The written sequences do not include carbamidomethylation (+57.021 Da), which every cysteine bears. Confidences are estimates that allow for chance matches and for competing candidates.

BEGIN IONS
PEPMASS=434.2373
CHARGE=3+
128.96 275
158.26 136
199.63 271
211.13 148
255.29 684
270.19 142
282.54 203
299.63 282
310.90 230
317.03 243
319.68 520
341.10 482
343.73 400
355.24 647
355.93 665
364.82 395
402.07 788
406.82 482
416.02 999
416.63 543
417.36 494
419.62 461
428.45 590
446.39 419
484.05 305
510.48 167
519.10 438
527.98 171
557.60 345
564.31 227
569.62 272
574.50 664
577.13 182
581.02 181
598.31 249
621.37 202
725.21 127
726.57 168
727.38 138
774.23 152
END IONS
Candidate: LRKEAEQEAAR 99%
Modifications: none
Mass error: +0.4 ppm
Cleavages seen: 7 of 10
Observed mass: 1299.690 Da
Stretches of unproven order: L1-R2, A9-R11
Labelled peaks: 317.03 (y3) | 446.39 (y4) | 574.50 (y5) | 774.23 (y7) | 270.19 (b2) | 199.63 (b3++) | 598.31 (b5) | 299.63 (b5++) | 510.48 (b4-NH3)

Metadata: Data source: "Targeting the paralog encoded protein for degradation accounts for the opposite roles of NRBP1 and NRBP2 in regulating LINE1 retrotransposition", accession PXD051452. The sample was sourced from Homo sapiens. Sample conditions: strain: MCF-7; material: cells; extract: immunoprecipitate, in-gel trypsin digest. Digestion: trypsin. Fragment masses are of low resolution, good to about 0.5 m/z.